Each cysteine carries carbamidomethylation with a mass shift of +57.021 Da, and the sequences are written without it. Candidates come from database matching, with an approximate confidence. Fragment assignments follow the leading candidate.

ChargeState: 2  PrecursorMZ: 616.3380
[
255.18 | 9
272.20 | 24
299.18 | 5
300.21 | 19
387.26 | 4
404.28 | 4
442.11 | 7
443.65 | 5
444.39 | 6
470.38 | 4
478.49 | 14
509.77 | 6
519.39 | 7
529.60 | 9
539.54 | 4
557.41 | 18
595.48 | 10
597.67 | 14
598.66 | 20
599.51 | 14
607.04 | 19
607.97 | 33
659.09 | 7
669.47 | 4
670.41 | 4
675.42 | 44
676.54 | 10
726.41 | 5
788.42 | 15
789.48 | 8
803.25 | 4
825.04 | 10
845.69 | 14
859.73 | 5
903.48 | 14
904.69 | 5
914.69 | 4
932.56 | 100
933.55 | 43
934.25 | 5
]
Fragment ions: 404.28 = y4, 519.39 = y5 +D, 675.42 = y7 +GV, 788.42 = y8 +I, 845.69 = y9 +G, 932.56 = y10 +S, 300.21 = b2 +WI, 444.39 = b4 +SG, 557.41 = b5 +I, 299.18 = y3-H2O, 914.69 = y10-H2O, 539.54 = b5-H2O, 272.20 = a2, 676.54 = y7 13C, 789.48 = y8 13C, 933.55 = y10 13C
Assignment: WISGIGVDSIGK
ID confidence: 99%
Not ruled out: -
Modifications: none; Precursor mass error: +0.5 ppm; Matched intensity: 59%; Measured neutral mass: 1230.661 Da

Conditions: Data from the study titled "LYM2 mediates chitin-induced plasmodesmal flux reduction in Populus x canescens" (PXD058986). Sample from Populus tremula x Populus alba. The sample: strain: INRA 717-1B4; material: leaf; extract: chitin bead affinity pull-down, SDS-PAGE gel slice in-gel tryptic digest. enzyme=trypsin. Instrument for these spectra: LTQ Orbitrap Velos. Fragments were measured at unit resolution, so match them within 0.5 m/z.